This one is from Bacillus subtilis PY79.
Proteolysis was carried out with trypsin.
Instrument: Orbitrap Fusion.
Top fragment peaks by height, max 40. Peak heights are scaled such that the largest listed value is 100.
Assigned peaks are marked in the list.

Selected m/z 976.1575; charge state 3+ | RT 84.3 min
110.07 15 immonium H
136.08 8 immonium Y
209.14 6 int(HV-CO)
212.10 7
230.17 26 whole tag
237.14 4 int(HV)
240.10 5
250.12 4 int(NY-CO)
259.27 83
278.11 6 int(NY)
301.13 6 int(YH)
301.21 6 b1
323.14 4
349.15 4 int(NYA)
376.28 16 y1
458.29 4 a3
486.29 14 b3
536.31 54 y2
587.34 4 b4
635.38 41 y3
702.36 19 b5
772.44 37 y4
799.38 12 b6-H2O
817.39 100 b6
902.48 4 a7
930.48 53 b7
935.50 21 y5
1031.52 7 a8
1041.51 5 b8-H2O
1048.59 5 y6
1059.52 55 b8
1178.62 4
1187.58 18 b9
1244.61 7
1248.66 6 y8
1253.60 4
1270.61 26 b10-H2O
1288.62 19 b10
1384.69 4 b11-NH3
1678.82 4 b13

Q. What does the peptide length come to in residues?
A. Its length is 21 residues.

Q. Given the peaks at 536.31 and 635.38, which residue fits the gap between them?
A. The gap equals 99.07 and corresponds to valine (V), which has a residue mass of 99.07.

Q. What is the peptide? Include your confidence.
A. [+229.1629]-AGQTDDLEQTINYAELYHVC[+57.0215]K[+229.1629]
Chance of being right: 0.99
Lower-ranked matches: none in contention

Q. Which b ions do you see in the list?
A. b1, b3, b4, b5, b6, b7, b8, b9, b10 and b13.

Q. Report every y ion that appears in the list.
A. y1, y2, y3, y4, y5, y6 and y8.

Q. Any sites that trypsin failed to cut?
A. Missed cleavages: none.

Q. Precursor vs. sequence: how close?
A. Error in ppm: -2.6 (calculated m/z 976.1601).